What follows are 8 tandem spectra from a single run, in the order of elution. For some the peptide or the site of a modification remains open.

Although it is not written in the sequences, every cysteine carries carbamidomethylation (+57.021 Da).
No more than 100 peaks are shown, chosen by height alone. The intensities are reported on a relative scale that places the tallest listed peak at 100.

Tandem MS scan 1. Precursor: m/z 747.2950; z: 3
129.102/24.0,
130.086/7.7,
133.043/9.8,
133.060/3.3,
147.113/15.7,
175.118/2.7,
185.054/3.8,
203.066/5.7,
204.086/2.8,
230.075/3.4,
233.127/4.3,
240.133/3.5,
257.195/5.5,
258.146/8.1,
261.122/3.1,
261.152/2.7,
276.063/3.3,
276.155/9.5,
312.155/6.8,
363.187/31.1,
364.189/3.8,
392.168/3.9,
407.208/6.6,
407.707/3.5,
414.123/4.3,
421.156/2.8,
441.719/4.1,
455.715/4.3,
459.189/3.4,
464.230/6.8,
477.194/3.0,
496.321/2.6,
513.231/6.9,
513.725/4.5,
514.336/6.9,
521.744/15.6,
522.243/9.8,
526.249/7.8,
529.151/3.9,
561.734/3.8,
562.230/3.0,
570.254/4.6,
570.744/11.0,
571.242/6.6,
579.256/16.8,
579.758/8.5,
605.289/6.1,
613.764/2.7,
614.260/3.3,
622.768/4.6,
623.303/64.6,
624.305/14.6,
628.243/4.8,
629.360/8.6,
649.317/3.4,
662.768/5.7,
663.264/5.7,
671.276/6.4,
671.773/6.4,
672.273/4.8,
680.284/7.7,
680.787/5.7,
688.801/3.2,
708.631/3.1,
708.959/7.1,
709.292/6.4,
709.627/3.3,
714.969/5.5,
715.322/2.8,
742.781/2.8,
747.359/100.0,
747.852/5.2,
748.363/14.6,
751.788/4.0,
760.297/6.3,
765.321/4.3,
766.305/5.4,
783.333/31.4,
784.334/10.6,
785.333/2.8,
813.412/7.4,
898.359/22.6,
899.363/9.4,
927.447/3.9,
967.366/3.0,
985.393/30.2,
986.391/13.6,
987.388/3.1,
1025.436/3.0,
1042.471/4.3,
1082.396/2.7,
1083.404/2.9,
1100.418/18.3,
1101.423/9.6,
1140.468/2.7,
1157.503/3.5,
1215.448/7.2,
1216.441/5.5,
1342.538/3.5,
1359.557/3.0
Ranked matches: no reliable match

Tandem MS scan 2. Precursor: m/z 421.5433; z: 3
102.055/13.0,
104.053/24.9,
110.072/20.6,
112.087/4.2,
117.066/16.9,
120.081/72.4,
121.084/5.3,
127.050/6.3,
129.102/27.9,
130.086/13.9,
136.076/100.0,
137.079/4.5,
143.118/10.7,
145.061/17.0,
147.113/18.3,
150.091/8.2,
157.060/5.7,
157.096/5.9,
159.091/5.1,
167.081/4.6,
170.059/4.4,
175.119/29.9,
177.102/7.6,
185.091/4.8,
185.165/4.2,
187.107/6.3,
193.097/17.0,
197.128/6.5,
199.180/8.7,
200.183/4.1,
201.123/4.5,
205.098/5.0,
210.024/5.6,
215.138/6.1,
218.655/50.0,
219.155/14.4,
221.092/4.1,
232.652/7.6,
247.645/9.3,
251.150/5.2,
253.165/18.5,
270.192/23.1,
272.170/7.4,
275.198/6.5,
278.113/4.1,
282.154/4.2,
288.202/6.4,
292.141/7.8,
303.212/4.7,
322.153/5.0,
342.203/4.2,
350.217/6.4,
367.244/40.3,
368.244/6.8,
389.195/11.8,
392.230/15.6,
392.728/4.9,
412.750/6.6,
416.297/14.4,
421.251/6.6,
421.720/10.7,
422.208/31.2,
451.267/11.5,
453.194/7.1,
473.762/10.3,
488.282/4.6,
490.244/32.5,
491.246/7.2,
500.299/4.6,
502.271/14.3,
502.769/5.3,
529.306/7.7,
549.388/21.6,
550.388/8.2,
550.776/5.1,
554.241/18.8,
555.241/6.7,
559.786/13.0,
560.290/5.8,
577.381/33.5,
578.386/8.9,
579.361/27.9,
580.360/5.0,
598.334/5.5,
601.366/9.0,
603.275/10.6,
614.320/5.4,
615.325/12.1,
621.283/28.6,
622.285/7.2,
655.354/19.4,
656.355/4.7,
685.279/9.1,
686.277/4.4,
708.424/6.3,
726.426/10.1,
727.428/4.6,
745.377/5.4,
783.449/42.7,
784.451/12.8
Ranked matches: unidentified
A peptide near this m/z would explain some peaks: LRPPIMTMM[Oxidation]R, charge 3, m/z 421.22; its peaks: y1 175.119, b2 270.192, y2 322.153, b3 367.244, y3 453.194, y4 554.241, b5 577.381, y5 685.279, b6 708.424

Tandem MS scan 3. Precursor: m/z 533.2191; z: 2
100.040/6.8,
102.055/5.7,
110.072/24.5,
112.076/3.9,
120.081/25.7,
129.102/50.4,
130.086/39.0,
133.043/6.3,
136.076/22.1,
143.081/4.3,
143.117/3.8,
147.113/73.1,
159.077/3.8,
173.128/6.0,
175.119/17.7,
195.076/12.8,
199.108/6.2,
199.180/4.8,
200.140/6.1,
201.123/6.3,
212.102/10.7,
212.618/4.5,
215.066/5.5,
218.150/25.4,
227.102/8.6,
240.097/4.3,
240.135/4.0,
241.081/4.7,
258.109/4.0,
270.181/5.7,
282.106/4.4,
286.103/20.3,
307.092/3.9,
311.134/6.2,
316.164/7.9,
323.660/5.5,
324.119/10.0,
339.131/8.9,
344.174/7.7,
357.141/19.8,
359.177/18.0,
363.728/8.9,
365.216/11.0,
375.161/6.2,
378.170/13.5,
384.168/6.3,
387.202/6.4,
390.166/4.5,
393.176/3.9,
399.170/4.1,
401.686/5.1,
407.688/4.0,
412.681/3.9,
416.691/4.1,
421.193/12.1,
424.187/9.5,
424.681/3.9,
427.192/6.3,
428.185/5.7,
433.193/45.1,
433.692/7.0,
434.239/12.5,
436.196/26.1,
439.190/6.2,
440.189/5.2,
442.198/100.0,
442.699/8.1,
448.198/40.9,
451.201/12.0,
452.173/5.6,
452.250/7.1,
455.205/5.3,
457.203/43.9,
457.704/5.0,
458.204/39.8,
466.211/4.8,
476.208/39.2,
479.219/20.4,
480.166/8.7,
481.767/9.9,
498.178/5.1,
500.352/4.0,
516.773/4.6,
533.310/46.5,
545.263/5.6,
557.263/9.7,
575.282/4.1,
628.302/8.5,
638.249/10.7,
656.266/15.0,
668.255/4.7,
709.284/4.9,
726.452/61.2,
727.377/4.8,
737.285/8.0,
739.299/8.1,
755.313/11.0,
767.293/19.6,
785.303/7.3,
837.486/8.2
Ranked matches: no reliable match

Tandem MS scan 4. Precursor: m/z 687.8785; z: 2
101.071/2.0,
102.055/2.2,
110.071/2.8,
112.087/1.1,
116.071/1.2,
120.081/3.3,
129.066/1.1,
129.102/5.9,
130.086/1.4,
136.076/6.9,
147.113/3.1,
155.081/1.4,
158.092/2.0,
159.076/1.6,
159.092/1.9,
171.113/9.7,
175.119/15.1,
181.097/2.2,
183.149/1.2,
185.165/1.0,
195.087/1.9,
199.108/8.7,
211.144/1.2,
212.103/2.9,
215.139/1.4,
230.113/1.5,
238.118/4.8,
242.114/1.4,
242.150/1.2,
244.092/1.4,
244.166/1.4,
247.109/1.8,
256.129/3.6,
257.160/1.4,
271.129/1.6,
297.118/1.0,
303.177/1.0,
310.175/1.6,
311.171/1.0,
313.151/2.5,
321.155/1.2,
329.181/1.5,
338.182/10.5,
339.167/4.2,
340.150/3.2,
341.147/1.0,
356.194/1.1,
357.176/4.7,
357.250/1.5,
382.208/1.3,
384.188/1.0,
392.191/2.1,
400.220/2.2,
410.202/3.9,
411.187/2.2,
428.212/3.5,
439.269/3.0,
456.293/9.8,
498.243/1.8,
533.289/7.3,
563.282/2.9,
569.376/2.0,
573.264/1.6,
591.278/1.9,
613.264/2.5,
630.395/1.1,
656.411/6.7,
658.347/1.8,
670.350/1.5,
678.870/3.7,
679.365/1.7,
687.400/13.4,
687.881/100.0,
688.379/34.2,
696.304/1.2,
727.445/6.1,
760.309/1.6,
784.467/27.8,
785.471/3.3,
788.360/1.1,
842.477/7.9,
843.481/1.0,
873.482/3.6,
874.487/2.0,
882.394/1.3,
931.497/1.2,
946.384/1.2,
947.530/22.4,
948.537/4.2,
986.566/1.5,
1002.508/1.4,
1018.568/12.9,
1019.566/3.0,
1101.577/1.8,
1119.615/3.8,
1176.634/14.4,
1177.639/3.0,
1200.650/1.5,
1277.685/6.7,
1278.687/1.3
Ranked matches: no reliable match

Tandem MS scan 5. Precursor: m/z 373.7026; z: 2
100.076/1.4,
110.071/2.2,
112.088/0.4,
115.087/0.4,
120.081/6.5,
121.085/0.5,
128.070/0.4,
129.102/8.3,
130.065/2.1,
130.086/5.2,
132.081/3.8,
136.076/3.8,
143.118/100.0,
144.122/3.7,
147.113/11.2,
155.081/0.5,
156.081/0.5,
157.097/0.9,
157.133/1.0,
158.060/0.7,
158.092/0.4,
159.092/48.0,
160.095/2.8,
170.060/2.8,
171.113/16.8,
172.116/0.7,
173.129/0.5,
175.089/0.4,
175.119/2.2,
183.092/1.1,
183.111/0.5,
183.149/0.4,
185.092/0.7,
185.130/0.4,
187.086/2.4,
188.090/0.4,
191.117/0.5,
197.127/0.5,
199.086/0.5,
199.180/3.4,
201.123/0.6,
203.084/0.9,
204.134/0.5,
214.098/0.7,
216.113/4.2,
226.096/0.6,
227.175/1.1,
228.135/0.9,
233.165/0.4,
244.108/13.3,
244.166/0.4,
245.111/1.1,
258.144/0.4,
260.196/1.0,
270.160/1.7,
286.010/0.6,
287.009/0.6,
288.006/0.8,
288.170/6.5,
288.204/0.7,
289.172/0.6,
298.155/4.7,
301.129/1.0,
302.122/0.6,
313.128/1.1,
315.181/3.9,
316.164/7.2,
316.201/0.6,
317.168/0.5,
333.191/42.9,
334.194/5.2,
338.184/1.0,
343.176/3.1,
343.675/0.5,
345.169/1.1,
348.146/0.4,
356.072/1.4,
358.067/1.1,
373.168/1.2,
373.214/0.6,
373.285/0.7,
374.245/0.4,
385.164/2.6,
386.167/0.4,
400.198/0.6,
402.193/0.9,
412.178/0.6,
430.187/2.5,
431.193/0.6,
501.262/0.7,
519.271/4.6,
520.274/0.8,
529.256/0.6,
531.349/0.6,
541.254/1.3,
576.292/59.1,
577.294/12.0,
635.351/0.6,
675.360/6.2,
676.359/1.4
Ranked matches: no confident match

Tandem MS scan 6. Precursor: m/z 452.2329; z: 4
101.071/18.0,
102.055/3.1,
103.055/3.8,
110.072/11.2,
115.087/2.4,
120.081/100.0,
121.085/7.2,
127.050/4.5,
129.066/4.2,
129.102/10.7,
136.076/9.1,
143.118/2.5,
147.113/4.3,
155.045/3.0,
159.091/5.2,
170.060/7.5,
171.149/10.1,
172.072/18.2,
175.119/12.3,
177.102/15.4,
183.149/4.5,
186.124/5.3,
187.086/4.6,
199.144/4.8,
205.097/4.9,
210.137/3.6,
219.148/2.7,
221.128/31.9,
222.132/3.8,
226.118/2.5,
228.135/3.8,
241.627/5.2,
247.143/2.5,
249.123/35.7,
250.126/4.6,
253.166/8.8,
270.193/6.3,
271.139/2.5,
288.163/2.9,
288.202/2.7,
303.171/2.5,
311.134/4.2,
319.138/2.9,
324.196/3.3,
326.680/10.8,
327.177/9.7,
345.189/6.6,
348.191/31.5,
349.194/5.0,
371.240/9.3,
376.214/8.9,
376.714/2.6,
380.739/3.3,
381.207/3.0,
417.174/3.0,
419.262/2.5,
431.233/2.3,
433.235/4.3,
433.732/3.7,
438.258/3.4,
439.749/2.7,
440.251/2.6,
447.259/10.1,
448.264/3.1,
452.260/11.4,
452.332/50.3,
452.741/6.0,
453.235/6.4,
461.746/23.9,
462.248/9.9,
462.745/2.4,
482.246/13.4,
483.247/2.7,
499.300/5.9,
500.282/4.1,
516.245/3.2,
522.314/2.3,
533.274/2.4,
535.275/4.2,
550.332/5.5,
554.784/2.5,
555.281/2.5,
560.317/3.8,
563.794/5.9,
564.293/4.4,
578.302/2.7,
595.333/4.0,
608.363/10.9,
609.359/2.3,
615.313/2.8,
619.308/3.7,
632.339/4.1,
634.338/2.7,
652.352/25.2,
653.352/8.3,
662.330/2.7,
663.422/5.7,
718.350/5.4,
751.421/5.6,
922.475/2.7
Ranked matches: unknown

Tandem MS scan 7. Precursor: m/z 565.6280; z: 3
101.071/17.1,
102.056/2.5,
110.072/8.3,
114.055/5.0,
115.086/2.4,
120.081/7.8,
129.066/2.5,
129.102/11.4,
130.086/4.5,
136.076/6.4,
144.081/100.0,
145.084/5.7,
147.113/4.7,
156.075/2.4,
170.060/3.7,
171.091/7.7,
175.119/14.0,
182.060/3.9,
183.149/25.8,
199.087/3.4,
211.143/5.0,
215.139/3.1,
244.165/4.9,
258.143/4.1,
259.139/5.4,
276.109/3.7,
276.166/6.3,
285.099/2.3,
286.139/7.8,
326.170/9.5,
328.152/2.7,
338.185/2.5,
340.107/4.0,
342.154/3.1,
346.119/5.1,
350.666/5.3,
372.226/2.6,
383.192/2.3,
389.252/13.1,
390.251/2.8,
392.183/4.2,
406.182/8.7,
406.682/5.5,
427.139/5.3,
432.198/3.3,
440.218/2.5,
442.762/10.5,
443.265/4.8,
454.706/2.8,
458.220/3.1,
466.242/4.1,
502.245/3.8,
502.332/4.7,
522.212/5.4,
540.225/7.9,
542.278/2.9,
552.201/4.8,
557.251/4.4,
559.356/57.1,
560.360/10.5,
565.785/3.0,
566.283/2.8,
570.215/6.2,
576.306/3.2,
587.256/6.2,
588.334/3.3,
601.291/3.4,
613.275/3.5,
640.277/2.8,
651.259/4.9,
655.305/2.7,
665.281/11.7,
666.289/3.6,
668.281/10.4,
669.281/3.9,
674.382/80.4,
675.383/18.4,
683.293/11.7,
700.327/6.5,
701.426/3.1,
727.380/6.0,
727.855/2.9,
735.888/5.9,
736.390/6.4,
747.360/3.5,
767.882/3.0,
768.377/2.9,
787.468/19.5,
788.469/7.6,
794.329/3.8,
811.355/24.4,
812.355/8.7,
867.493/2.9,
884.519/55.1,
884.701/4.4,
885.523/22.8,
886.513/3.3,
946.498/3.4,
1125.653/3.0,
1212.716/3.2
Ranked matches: no reliable match

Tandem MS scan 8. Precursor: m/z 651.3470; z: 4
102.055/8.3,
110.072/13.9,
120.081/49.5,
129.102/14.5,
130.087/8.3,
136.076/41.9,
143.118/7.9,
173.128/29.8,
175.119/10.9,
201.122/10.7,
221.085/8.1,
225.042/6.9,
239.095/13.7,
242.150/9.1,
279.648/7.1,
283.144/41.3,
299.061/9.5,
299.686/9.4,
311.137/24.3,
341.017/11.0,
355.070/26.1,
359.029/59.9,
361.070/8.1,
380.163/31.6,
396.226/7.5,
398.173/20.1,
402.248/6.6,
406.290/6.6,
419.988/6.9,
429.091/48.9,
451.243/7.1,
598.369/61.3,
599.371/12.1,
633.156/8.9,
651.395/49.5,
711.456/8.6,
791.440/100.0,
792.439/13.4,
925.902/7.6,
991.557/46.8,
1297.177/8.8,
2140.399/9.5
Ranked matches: no reliable match

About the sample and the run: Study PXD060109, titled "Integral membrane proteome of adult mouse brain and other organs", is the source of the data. Organism of origin: Mus musculus. Experimental condition: genotype: wild type; material: kidney; extract: integral membrane fraction (carbonate-extracted); time: adult. enzyme=trypsin.